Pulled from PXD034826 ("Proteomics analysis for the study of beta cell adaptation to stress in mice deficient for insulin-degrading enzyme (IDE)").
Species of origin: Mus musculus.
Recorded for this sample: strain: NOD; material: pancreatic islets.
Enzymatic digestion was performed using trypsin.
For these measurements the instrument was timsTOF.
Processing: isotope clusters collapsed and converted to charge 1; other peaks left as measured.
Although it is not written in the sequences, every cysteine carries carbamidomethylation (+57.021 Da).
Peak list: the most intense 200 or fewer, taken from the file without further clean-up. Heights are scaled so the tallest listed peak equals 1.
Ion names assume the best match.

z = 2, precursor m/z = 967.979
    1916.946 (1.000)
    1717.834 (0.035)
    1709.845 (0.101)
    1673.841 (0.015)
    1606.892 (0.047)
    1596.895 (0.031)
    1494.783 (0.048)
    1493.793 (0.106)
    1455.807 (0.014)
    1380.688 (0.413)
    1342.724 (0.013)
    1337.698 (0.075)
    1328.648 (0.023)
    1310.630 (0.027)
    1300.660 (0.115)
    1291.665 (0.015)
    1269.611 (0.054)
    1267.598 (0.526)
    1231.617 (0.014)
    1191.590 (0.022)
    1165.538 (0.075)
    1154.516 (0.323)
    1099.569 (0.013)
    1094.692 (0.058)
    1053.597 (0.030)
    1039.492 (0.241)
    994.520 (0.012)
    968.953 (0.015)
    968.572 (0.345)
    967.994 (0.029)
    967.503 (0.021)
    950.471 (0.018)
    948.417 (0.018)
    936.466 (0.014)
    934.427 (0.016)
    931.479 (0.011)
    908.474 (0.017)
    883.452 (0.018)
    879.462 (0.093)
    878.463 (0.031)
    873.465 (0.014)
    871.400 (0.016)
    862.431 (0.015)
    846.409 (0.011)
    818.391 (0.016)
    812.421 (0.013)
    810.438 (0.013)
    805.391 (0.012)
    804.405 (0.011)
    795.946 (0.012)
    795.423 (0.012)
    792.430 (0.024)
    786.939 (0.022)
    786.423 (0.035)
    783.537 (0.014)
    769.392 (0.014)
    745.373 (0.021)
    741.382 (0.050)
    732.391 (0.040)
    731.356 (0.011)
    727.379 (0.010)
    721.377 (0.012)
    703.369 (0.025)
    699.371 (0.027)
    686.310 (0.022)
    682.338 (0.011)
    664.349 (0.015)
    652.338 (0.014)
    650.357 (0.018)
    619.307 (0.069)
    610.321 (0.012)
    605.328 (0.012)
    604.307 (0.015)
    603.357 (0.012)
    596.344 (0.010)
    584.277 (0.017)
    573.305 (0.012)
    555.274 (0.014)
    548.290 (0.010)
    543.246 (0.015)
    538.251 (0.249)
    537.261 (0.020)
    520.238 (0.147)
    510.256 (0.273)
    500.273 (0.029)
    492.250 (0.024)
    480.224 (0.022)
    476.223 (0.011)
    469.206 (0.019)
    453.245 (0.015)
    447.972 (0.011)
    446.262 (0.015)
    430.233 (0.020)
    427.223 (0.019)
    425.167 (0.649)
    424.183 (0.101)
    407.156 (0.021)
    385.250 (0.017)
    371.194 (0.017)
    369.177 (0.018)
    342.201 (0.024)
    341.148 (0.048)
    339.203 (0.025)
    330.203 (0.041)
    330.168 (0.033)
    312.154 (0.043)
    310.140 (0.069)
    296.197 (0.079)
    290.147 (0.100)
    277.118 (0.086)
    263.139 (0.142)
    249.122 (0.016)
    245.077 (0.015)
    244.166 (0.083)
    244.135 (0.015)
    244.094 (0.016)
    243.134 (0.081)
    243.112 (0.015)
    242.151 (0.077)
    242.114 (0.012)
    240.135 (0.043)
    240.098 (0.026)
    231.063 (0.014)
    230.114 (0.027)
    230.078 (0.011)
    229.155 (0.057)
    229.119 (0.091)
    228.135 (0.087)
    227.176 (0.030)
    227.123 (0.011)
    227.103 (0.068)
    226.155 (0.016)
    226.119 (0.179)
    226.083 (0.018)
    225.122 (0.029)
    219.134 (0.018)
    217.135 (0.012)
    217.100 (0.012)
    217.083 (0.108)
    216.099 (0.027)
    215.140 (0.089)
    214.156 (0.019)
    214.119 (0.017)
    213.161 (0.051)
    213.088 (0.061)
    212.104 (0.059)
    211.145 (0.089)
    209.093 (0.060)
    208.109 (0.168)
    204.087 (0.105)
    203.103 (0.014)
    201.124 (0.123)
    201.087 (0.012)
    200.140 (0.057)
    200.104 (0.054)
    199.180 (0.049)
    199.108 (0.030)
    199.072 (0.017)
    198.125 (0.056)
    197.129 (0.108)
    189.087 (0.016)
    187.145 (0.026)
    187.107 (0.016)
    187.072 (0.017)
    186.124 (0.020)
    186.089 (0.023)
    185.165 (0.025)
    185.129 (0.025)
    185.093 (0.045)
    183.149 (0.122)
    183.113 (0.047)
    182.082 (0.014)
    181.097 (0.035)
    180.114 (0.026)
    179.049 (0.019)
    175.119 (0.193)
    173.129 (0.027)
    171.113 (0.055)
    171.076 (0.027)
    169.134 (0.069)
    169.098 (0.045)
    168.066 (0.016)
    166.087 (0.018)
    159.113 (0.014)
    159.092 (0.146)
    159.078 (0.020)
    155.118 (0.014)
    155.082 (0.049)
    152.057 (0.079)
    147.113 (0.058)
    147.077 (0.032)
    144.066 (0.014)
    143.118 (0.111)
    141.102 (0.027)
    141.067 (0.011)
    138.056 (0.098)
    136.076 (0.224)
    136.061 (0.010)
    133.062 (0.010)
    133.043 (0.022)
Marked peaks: y1 (175.12), y2 (290.15), y4 (520.24), y5 (619.31), y6 (732.39), y7 (879.46), y8 (1039.49), y9 (1154.52), y10 (1267.60), y11 (1380.69), y14 (1709.85), b2 (226.12), b5 (555.27), y7-NH3 (862.43), y11-NH3^2 (682.34), b2-H2O (208.11), b2-NH3 (209.09), b3-NH3 (310.14), b4-H2O (424.18), b4-NH3 (425.17), b5-NH3 (538.25), b6-H2O (650.36), b8-H2O (878.46), a2 (198.13), int. PT-CO (171.11), int. VT-CO (173.13), int. PT-H2O (181.10), int. VT-H2O (183.11), int. LV-CO (185.17), int. TD-CO (189.09), int. TD-H2O (199.07), int. PT (199.11), int. II-CO (199.18), int. VT (201.12), int. LV (213.16), int. TD (217.08), int. II (227.18), int. DI (229.12), int. ED (245.08), int. TDI-H2O (312.15), int. TDI (330.17), int. DII (342.20), int. PTDI (427.22), immonium C(cam) (133.04), b2 isotope (227.12)
Proposed peptide: QPTDIILDCFLVTEDR
Confidence: 99%
Mods: only the fixed ones | Chemical formula: C84H135N21O29S | Bonds covered: 11 of 15 | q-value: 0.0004 | Source protein: Tapasin-related protein (Tapbpl, Q8VD31) | Protein's organism: Mus musculus | Residues the ladder does not order: Q1-P2, T3-I5, T13-E14